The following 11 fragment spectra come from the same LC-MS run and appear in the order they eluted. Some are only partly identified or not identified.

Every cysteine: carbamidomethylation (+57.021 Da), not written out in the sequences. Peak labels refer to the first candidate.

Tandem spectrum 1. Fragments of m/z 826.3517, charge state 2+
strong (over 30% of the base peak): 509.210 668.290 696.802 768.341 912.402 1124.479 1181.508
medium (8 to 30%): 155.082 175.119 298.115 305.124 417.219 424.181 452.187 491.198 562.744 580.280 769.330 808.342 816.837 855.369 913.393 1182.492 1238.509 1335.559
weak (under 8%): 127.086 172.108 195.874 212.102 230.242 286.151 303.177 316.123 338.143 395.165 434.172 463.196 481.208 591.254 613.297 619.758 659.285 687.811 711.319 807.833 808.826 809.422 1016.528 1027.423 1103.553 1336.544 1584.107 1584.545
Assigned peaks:
* 175.12 = y1
* 303.18 = y2
* 417.22 = y3
* 580.28 = y4
* 711.32 = y5
* 768.34 = y6
* 855.37 = y7
* 912.40 = y8
* 1027.42 = y9
* 1124.48 = y10
* 562.74 = y10²⁺
* 1181.51 = y11
* 591.25 = y11²⁺
* 1238.51 = y12
* 619.76 = y12²⁺
* 1335.56 = y13
* 668.29 = y13²⁺
* 696.80 = y14²⁺
* 316.12 = b5
* 286.15 = y2-NH3
* 659.29 = y13-H2O²⁺
* 298.12 = b5-H2O
* 395.17 = b6-H2O
* 452.19 = b7-H2O
* 509.21 = b8-H2O
* 816.84 = p-H2O²⁺
* 127.09 = int. GP-CO
* 155.08 = int. GP
* 212.10 = int. GPG
* 424.18 = int. PGGPD
First choice: GGGSGPGGPDGSGMYNQR as its M+1 isotope
Probability correct: 0.99
PTMs: none
Theoretical neutral mass: 1649.6852 Da
Share of listed intensity explained: 81%
Observed mass: 1650.689 Da (M+1 peak)
Residues whose order the peaks leave open: G1-S4

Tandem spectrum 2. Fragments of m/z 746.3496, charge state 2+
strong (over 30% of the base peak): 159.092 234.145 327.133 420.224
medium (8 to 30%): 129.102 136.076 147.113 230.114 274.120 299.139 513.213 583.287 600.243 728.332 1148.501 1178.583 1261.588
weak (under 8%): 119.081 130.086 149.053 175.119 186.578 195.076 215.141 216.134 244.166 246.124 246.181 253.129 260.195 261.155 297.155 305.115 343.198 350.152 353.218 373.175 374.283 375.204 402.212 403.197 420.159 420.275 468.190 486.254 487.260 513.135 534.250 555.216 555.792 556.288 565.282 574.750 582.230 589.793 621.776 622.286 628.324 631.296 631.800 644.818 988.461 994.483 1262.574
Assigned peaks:
* 147.11 = y1
* 246.18 = y2
* 628.32 = y5
* 1148.50 = y9
* 574.75 = y9²⁺
* 1261.59 = y10
* 631.30 = y10²⁺
* 230.11 = b2
* 343.20 = b3
* 129.10 = y1-H2O
* 130.09 = y1-NH3
* 622.29 = y10-H2O²⁺
* 631.80 = y10²⁺+i
First choice: TQLCTCVNHMVK as its M+1 isotope
Probability correct: 0.80
Lower-ranked matches: other, probability 0.20
Observed mass: 1490.685 Da (M+1 peak)

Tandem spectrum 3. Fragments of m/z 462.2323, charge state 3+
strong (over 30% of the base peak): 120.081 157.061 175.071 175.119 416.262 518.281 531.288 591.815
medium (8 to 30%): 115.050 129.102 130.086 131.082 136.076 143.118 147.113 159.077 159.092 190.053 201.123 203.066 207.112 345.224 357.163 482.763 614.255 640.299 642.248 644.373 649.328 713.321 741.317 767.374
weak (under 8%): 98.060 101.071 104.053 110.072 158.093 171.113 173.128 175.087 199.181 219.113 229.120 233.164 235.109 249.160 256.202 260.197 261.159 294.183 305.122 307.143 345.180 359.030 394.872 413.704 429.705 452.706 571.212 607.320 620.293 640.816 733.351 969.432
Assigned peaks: none made
First choice: no confident match
Observed mass: 1383.675 Da

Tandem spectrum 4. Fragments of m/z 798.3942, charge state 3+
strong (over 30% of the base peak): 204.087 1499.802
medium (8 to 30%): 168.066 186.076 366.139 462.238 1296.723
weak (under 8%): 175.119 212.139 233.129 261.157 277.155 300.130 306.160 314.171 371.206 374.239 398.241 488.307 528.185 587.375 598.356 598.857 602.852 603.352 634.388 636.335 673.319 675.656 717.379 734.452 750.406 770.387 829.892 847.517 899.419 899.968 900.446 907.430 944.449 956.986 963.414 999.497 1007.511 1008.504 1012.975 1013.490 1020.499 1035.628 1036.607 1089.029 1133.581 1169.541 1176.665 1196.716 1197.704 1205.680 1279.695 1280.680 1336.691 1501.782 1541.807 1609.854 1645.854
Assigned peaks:
* 175.12 = y1
* 462.24 = y4
* 673.32 = y6
* 899.42 = y8
* 899.97 = y15²⁺
* 956.99 = y16²⁺
* 1007.51 = y17²⁺
* 1089.03 = y18²⁺
First choice: VDYTNFIRPICLPEPNEASR as its M+2 isotope
Probability correct: 0.80
Lower-ranked matches: other, probability 0.20
Observed mass: 2392.161 Da (M+2 peak)

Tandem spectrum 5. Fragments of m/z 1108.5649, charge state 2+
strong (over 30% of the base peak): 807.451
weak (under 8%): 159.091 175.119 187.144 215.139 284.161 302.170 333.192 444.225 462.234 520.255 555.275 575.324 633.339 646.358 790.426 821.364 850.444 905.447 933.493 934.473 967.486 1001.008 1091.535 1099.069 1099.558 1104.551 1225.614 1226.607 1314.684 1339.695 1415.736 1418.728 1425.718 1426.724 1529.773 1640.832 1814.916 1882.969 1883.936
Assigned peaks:
* 333.19 = y2
* 462.23 = y3
* 575.32 = y4
* 646.36 = y5
* 967.49 = y8
* 1104.55 = y9
* 1314.68 = y11
* 1415.74 = y12
* 1529.77 = y13
* 850.44 = y15²⁺
* 1814.92 = y16
* 1001.01 = y18²⁺
* 215.14 = b2
* 302.17 = b3
* 1640.83 = b16
* 1882.97 = b18
* 444.23 = y3-H2O
* 284.16 = b3-H2O
* 555.28 = b6-H2O
* 187.14 = a2
* 1099.07 = p-H2O²⁺
* 1099.56 = p-NH3²⁺
* 159.09 = Imm-W
First choice: TLSVDGLNTPLHSSFALEWK as its M+1 isotope
Probability correct: 0.90
PTMs: none
Theoretical neutral mass: 2214.1321 Da
Share of listed intensity explained: 25%
Observed mass: 2215.115 Da (M+1 peak)
Residues whose order the peaks leave open: T1-L2, G6-L7, P10-L11, S13-F15, W19-K20

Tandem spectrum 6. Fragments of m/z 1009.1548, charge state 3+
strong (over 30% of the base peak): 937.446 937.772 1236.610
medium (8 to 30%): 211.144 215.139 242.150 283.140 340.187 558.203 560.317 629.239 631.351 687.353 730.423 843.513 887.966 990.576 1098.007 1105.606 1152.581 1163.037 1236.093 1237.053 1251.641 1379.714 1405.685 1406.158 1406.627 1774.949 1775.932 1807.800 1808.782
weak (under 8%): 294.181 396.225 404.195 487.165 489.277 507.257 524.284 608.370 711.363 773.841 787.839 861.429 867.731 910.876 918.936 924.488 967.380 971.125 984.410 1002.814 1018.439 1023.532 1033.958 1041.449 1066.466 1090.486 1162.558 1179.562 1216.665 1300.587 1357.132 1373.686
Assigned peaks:
* 489.28 = y4
* 560.32 = y5
* 631.35 = y6
* 730.42 = y7
* 843.51 = y8
* 990.58 = y9
* 1105.61 = y10
* 1373.69 = y12
* 687.35 = y12²⁺
* 861.43 = y15²⁺
* 918.94 = y16²⁺
* 1033.96 = y18²⁺
* 1098.01 = y19²⁺
* 1236.09 = y21²⁺
* 1300.59 = y22²⁺
* 1357.13 = y23²⁺
* 1405.69 = y24²⁺
* 937.45 = y24³⁺
* 971.13 = y25³⁺
* 215.14 = b2
* 294.18 = b3-H2O
* 1002.81 = p-H2O³⁺
* 242.15 = int. VAA
* 340.19 = int. PLE
* 937.77 = y24³⁺+i
First choice: LTPLEFEKDDDSNFHMDFIVAASNLR as its M+1 isotope
Probability correct: 0.99
PTMs: none
Theoretical neutral mass: 3023.4335 Da
Share of listed intensity explained: 51%
Observed mass: 3024.443 Da (M+1 peak)
Residues whose order the peaks leave open: F6-E7, S12-F14, H15-M16, S23-R26

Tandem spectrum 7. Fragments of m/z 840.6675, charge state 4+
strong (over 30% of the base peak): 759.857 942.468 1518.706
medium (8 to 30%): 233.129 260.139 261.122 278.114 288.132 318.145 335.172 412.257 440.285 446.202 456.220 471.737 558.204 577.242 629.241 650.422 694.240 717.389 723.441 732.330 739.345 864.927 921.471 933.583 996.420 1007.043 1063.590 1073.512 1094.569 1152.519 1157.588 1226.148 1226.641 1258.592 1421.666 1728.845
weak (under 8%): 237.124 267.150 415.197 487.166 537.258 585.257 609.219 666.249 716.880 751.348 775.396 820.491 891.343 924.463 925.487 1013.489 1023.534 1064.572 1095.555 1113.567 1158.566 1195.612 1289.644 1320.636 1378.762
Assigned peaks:
* 456.22 = y4
* 585.26 = y5
* 732.33 = y6
* 942.47 = y8
* 471.74 = y8²⁺
* 1073.51 = y9
* 537.26 = y9²⁺
* 1258.59 = y11
* 1421.67 = y12
* 1518.71 = y13
* 759.86 = y13²⁺
* 1728.85 = y15
* 864.93 = y15²⁺
* 921.47 = y16²⁺
* 1226.15 = y22²⁺
* 924.46 = y8-H2O
* 751.35 = y13-NH3²⁺
* 891.34 = b7-NH3
* 233.13 = int. PY-CO
* 261.12 = int. PY
* 318.15 = int. PYG
* 412.26 = int. PSVK
* 440.29 = int. KPTL
* 446.20 = int. PYGQ
* 577.24 = int. PYGQM
* 739.35 = int. PIFEHD
* 1226.64 = y22²⁺+i
First choice: ITYDDNWPSVKPTLPLPYGQMPIFEHDGK as its M+1 isotope
Probability correct: 0.85
Lower-ranked matches: other, probability 0.15
PTMs: none
Theoretical neutral mass: 3357.6380 Da
Share of listed intensity explained: 57%
Observed mass: 3358.641 Da (M+1 peak)
Residues whose order the peaks leave open: I1-W7, P8-T13, P15-L16, G19-Q20, P22-I23, H26-K29

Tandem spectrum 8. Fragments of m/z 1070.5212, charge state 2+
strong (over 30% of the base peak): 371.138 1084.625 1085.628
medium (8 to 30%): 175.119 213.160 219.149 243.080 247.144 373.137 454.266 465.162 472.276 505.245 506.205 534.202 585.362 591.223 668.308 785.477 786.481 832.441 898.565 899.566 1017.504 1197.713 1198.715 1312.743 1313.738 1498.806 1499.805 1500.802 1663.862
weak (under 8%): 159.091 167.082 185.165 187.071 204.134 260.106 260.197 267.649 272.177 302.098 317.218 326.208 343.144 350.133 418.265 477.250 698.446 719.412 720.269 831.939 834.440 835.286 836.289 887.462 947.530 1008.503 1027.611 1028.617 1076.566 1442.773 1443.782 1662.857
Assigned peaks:
* 204.13 = y2
* 317.22 = y3
* 418.27 = y4
* 719.41 = y7
* 834.44 = y8
* 947.53 = y9
* 1076.57 = y10
* 247.14 = b2
* 219.15 = a2
First choice: FVLN(+0.98)DCSNLELDGLMTIGK
Probability correct: 0.50
Lower-ranked matches: FVLNDCSN(+0.98)LELDGLMTIGK, probability 0.30; FVLNDCSNLELDGLMTIGK as its M+1 isotope, probability 0.05
A deamidated peptide is hard to tell from a heavier isotope of the unmodified one.
Observed mass: 2139.028 Da

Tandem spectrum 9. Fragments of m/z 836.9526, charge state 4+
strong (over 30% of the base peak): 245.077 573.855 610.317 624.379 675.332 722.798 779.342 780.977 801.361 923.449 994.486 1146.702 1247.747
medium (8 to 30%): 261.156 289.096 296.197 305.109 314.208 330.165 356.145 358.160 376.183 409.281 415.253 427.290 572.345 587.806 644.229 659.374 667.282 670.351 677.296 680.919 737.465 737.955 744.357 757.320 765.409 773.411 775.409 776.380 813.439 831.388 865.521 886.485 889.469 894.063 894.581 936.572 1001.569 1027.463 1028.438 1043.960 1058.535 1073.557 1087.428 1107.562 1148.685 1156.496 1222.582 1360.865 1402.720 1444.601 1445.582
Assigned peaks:
* 737.47 = y7
* 865.52 = y8
* 936.57 = y9
* 1146.70 = y11
* 573.86 = y11²⁺
* 1247.75 = y12
* 624.38 = y12²⁺
* 680.92 = y13²⁺
* 780.98 = y15²⁺
* 894.06 = y17²⁺
* 245.08 = b2
* 358.16 = b3
* 801.36 = b7
* 1027.46 = b9
* 1156.50 = b10
* 1444.60 = b12
* 722.80 = b12²⁺
* 779.34 = b13²⁺
* 330.17 = a3
* 289.10 = int. CQ
* 296.20 = int. LLS-H2O
* 314.21 = int. LLS
* 356.15 = int. EEP
* 415.25 = int. SLIT
* 427.29 = int. ILLS
* 757.32 = int. PEECQI
First choice: DEIGKEEPEECQILLSLITPLAQAHGLLVK as its M+1 isotope
Probability correct: 0.90
PTMs: only the fixed ones
Theoretical neutral mass: 3342.7745 Da
Share of listed intensity explained: 54%
Observed mass: 3343.781 Da (M+1 peak)
Residues whose order the peaks leave open: D1-E2, G4-E7, P8-E9, C11-Q12, S16-L17, P20-L21, A24-K30

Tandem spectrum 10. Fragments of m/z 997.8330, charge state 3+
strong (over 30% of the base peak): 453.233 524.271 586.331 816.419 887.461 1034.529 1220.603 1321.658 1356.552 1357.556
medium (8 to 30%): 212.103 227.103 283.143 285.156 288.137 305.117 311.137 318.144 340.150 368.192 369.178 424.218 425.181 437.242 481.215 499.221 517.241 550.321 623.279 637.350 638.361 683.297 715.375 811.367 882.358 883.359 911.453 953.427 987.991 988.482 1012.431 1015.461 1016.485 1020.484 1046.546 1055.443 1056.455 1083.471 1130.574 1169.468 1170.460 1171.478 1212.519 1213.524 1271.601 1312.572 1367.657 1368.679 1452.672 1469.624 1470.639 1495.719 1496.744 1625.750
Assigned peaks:
* 586.33 = y5
* 715.38 = y6
* 816.42 = y7
* 887.46 = y8
* 1034.53 = y9
* 1220.60 = y10
* 1321.66 = y11
* 311.14 = b2
* 425.18 = b3
* 623.28 = b5
* 1271.60 = b11
* 285.16 = y5-NH3²⁺
* 1367.66 = b12-NH3
* 283.14 = a2
First choice: YFNPTPEPDPLLGNITWFATEPNSLR as its M+2 isotope
Probability correct: 0.90
PTMs: none
Theoretical neutral mass: 2988.4658 Da
Share of listed intensity explained: 39%
Observed mass: 2990.477 Da (M+2 peak)
Residues whose order the peaks leave open: Y1-F2, P4-T5, P6-L11, L12-I15, P22-R26

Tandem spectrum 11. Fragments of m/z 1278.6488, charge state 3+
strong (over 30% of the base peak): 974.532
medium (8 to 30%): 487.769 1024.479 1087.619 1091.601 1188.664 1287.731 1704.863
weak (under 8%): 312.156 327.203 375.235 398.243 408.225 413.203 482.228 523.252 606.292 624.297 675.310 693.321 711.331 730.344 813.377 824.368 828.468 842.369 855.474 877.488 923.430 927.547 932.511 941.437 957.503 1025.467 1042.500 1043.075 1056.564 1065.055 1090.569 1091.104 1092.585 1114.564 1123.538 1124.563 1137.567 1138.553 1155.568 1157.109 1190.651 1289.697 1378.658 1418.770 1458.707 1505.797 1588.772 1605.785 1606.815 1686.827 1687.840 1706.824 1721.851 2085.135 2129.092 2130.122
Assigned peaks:
* 375.24 = y3
* 877.49 = y7
* 974.53 = y8
* 487.77 = y8²⁺
* 1087.62 = y9
* 1188.66 = y10
* 1287.73 = y11
* 1418.77 = y12
* 1505.80 = y13
* 1721.85 = y15
* 2129.09 = y19
* 1065.06 = y19²⁺
* 1114.56 = y20²⁺
* 327.20 = b3
* 398.24 = b4
* 828.47 = b8
* 927.55 = b9
* 1056.56 = b10
* 1458.71 = b14
* 1605.79 = b15
* 1704.86 = b16
* 957.50 = y8-NH3
* 1588.77 = b15-NH3
* 1686.83 = b16-H2O
* 1687.84 = b16-NH3
* 312.16 = int. PVD
* 408.23 = int. VPNP
* 413.20 = int. PVDT
* 523.25 = int. PNPVD
* 624.30 = int. PNPVDT
First choice: NVIAGPLYVEDDTAFVPNPVDTSMVTLPPYIESIR as its M+1 isotope
Probability correct: 0.99
PTMs: none
Theoretical neutral mass: 3831.9281 Da
Share of listed intensity explained: 67%
Observed mass: 3832.925 Da (M+1 peak)
Residues whose order the peaks leave open: N1-I3, G5-Y8, D11-A14, P17-V20, D21-T22, P29-E32, S33-R35

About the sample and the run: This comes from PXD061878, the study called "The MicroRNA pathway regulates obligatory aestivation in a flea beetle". Organism of origin: Psylliodes chrysocephalus. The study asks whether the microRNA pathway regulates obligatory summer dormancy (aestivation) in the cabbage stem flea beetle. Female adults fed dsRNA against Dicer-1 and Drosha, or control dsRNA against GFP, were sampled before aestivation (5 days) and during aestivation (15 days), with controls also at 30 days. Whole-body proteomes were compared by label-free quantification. Conditions of this sample: material: whole body, adult females (pool of 4). Enzyme used for proteolysis: trypsin. Tandem mass spectra were obtained on Q Exactive by means of HCD fragmentation.